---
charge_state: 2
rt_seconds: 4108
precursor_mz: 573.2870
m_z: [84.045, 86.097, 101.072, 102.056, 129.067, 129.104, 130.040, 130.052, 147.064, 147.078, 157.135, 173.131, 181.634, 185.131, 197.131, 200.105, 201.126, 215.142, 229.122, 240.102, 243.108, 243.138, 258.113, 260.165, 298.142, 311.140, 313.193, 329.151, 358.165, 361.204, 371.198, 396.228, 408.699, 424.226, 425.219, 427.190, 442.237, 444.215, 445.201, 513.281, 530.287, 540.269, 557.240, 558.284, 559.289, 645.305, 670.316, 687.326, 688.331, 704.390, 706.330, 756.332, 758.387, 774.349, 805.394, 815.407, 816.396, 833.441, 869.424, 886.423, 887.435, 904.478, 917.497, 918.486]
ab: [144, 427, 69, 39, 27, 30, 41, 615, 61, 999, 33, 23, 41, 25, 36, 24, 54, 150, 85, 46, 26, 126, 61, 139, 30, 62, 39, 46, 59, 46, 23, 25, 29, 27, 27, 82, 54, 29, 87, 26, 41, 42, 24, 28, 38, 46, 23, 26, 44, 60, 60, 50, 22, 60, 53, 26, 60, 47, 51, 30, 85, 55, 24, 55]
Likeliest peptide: IEDSIEQAIQ
Estimated probability: 0.99
Mods: none
Elemental formula: C48H80N12O20
Theoretical neutral mass: 1144.5612 Da
Precursor error: -1.5 ppm
Backbone bonds with an ion: 7 of 9
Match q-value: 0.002
Specificity: one end was not made by the enzyme
Matched peaks: 147.078 (y1) | 260.165 (y2) | 243.138 (b2) | 358.165 (b3) | 445.201 (b4) | 558.284 (b5) | 687.326 (b6) | 886.423 (b8) | 129.067 (y1-H2O) | 130.052 (y1-NH3) | 313.193 (y3-H2O) | 442.237 (y4-NH3) | 427.190 (b4-H2O) | 540.269 (b5-H2O) | 215.142 (a2) | 530.287 (a5) | 157.135 (int AI-CO) | 173.131 (int SI-CO) | 185.131 (int AI) | 200.105 (int QA) | 201.126 (int SI) | 240.102 (int EQ-H2O) | 258.113 (int EQ) | 311.140 (int EQA-H2O) | 329.151 (int EQA) | 371.198 (int IEQ) | 84.045 (immonium E-H2O) | 86.097 (immonium L/I) | 101.072 (immonium Q) | 102.056 (immonium E)

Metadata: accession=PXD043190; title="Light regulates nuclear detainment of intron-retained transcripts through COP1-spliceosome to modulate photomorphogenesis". organism=Arabidopsis thaliana. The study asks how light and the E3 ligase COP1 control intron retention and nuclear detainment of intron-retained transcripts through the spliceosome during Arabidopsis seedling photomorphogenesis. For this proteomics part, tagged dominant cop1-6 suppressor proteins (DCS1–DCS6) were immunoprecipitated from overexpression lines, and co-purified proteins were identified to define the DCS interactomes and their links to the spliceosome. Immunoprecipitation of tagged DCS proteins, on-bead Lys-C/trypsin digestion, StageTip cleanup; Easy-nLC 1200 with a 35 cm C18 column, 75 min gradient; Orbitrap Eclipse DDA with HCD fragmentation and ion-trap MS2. Conditions of this sample: genotype: DCS2 overexpression (YFP tag); treatment: immunoprecipitation bait DCS2 (YFP tag). For digestion, trypsin was used. Fragmented by HCD.